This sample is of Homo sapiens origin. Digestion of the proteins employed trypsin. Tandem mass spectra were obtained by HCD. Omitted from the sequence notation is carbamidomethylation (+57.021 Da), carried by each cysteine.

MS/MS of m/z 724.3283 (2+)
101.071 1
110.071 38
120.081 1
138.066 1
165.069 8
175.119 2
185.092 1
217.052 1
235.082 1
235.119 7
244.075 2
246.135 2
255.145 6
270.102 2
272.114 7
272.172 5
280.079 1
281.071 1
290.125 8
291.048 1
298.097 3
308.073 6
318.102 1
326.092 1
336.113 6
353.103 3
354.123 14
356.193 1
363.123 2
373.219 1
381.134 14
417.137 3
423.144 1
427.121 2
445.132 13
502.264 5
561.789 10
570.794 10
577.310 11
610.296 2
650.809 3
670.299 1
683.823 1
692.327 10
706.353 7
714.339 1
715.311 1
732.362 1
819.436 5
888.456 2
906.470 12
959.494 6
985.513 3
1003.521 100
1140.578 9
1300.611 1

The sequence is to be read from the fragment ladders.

A neutral mass of 1446.642 Da follows from the precursor at m/z 724.3283 with charge 2+.

y-ion ladder, read starting at the C-terminus, from H2O plus a proton (19.018):
y1 175.119: +156.101 = R
y2 272.172: +97.053 = P
y3 373.219: +101.047 = T
y5 577.310: +204.091 = possibly F + G (order not shown)
y6 706.353: +129.043 = E
y7 819.436: +113.083 = L/I
y8 906.470: +87.034 = S
y9 1003.521: +97.051 = P
y10 1140.578: +137.057 = H
y11 1300.611: +160.033 = C(+57.02)
Delta mass, final y ion to intact peptide (MH+): 147.04 = M(+15.99)

The b-ion series, read from the N-terminus, with a start of 1.007 (one proton):
b2 308.073: +307.066 = possibly C(+57.02) + M(+15.99) (order not shown)
b3 445.132: +137.059 = H

The steps fix M(ox)CHPSLE[204.091]TPR, where a mass stands for residues that they leave open. Read L as L or I.

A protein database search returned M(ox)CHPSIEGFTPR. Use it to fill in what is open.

- GF: calculated 204.090, observed 204.091
Total: 1446.638 Da calculated, 1446.642 Da from the precursor.

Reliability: confident, 99%
Labelled peaks:
* 110.07 = Imm-H
* 120.08 = Imm-F
* 175.12 = y(1)
* 185.09 = internal PS
* 235.12 = internal HP
* 244.08 = b(2)-CH4SO
* 255.15 = y(2)-NH3
* 270.10 = internal CH-CO
* 272.17 = y(2)
* 280.08 = a(2)
* 298.10 = internal CH
* 308.07 = b(2)
* 356.19 = y(3)-NH3
* 373.22 = y(3)
* 381.13 = b(3)-CH4SO
* 417.14 = a(3)
* 427.12 = b(3)-H2O
* 445.13 = b(3)
* 502.26 = y(9)²⁺
* 561.79 = y(10)-H2O²⁺
* 570.79 = y(10)²⁺
* 577.31 = y(5)
* 650.81 = y(11)²⁺
* 692.33 = precursor-CH4SO²⁺
* 706.35 = y(6)
* 819.44 = y(7)
* 888.46 = y(8)-H2O
* 906.47 = y(8)
* 985.51 = y(9)-H2O
* 1003.52 = y(9)
* 1140.58 = y(10)
* 1300.61 = y(11)